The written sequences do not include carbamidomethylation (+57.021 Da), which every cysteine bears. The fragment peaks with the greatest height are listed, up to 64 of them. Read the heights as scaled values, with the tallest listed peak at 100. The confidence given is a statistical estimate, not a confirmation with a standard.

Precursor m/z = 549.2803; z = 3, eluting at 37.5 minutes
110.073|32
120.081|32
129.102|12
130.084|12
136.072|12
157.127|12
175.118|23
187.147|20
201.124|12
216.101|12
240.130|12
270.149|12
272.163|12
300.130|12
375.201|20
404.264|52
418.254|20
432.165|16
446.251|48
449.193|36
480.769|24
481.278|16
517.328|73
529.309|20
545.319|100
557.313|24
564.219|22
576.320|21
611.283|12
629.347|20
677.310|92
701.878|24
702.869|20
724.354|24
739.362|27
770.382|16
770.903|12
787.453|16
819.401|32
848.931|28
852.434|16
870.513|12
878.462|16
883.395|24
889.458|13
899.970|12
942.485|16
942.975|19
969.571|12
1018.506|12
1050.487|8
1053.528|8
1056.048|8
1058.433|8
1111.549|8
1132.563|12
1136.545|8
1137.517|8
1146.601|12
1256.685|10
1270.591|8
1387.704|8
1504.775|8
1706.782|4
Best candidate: TPSDVKELVLDNCR
Reliability: 0.99
PTMs: only the fixed ones | Formula: C68H116N20O25S | Theoretical neutral mass: 1644.8141 Da | Precursor error: +3.0 ppm | Explained intensity: 22% | Bond coverage: 8 of 13 | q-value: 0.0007 | Neutral mass: 1644.819 Da | Residues whose order the peaks leave open: T1-P2, S3-V5, L8-V9, N12-C13
Fragment annotation: 175.12: y1, 449.19: y3, 564.22: y4, 677.31: y5, 889.46: y7, 1018.51: y8, 1146.60: y9, 724.35: y12 2+, 432.17: y3-NH3, 739.36: b7-H2O, 852.43: b8-H2O

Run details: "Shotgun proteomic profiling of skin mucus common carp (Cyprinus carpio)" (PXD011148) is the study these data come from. Source organism: Cyprinus carpio. The sample: material: skin mucus; treatment: non-exposed control; group: non-exposed control. The enzyme used for digestion was trypsin. Data were collected on TripleTOF 5600.